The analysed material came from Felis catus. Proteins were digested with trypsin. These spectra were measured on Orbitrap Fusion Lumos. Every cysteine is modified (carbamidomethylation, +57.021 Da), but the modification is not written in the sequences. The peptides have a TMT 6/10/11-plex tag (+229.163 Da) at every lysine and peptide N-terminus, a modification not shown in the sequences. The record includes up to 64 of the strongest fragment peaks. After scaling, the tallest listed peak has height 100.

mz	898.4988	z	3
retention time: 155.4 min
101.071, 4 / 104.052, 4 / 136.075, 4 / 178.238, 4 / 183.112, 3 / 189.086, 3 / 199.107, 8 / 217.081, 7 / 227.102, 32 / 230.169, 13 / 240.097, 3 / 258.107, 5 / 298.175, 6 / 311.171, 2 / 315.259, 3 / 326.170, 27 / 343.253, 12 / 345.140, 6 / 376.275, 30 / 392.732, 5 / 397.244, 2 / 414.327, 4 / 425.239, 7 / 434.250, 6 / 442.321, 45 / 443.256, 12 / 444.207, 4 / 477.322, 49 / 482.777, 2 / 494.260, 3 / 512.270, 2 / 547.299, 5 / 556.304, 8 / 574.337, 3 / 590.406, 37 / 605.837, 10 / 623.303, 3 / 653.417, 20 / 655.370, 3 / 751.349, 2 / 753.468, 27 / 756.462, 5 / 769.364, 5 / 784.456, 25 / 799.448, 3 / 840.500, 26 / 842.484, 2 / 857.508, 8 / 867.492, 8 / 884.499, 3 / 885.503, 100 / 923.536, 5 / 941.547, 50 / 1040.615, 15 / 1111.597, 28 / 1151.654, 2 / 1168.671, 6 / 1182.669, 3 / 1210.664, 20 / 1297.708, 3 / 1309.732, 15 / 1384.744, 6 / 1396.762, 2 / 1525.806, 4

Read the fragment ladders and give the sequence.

With a charge of 3+, the precursor at m/z 898.4988 amounts to 2692.475 Da as a neutral molecule.

y ladder, starting at 19.018 for water plus a proton, read from the C-terminus:
y1 376.275: +357.257 = K(+229.16)
y2 477.322: +101.047 = T
y3 590.406: +113.084 = L/I
y4 753.468: +163.062 = Y
y5 840.500: +87.032 = S
y6 941.547: +101.047 = T
y7 1040.615: +99.068 = V
y8 1168.671: +128.056 = Q
y9 1297.708: +129.037 = E
y10 1384.744: +87.036 = S
Intact peptide (MH+) less the final y ion: 1308.74 = a gap that this step does not resolve

b ladder as read from the N-terminus, with a proton (1.007) as the base:
b1 343.253: +342.246 = L/I with the terminal +229.16
b2 442.321: +99.068 = V
b4 653.417: +211.096 = a gap (could be N + P, in either order)
b5 784.456: +131.039 = M
b6 885.503: +101.047 = T
b8 1111.597: +226.094 = a gap (could be E + P, in either order)
b9 1210.664: +99.067 = V
b10 1309.732: +99.068 = V
b11 1396.762: +87.030 = S
b12 1525.806: +129.044 = E

Sequence with mass gaps: LV<gap 211.096>MT<gap 226.094>VVSEQVTSYLTK. Any L could be I.

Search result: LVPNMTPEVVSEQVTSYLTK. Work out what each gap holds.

211.096 Da is PN, whose residues add up to 211.096.
226.094 Da is PE, whose residues add up to 226.095.
Total: 2692.476 Da calculated, 2692.475 Da from the precursor.

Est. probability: 99%
Labelled peaks:
101.071  immonium Q
104.052  immonium M
136.075  immonium Y
189.086  TS internal
199.107  TP internal
217.081  SE internal
227.102  PE internal
230.169  tag ion
240.097  EQ-H2O internal
258.107  EQ internal
311.171  VPN internal
315.259  a_1
326.170  PEV internal
343.253  b_1
345.140  SEQ internal
376.275  y_1
414.327  a_2
425.239  PEVV internal
442.321  b_2
444.207  VSEQ internal
477.322  y_2
512.270  PEVVS internal
590.406  y_3
653.417  b_4
753.468  y_4
756.462  a_5
784.456  b_5
840.500  y_5
857.508  a_6
867.492  b_6-H2O
885.503  b_6
923.536  y_6-H2O
941.547  y_6
1040.615  y_7
1111.597  b_8
1151.654  y_8-NH3
1168.671  y_8
1182.669  a_9
1210.664  b_9
1297.708  y_9
1309.732  b_10
1384.744  y_10
1396.762  b_11
1525.806  b_12